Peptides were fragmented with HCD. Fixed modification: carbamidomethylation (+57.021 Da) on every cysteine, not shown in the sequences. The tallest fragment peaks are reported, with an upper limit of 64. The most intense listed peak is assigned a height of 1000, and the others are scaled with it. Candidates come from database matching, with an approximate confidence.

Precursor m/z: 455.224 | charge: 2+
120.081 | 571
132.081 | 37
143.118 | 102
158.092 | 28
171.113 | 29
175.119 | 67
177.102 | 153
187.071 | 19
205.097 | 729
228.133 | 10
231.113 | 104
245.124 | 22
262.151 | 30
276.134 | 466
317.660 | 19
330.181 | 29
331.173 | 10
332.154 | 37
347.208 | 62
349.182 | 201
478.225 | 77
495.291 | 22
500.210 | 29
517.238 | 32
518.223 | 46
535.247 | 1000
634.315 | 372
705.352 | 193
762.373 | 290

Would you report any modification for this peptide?
The answer is no.

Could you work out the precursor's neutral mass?
Result 908.433 Da; calc: (m/z − 1.00728) × 2.

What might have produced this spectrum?
FGAVGESSR
Certainty: firm

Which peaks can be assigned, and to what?
120.081 immonium F
143.118 int. AV-CO
158.092 y(1)-NH3
171.113 int. AV
175.119 y(1)
177.102 a(2)
187.071 int. GE
205.097 b(2)
228.133 int. GAV
245.124 y(2)-NH3
262.151 y(2)
276.134 b(3)
317.660 y(6)²⁺
331.173 y(3)-H2O
332.154 y(3)-NH3
349.182 y(3)
478.225 y(4)
517.238 y(5)-H2O
518.223 y(5)-NH3
535.247 y(5)
634.315 y(6)
705.352 y(7)
762.373 y(8)

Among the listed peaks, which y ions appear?
y1, y2, y3, y4, y5, y6, y7 and y8.

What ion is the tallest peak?
m/z 535.247 is identified as y(5), representing the last 5 residues (GESSR), charge 1+.

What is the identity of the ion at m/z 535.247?
The identity of the m/z 535.247 peak is y(5): the last 5 residues (GESSR), charge 1+.

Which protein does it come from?
Homeobox protein Hox-B5 (HOXB5, P09067), residues 66 to 74.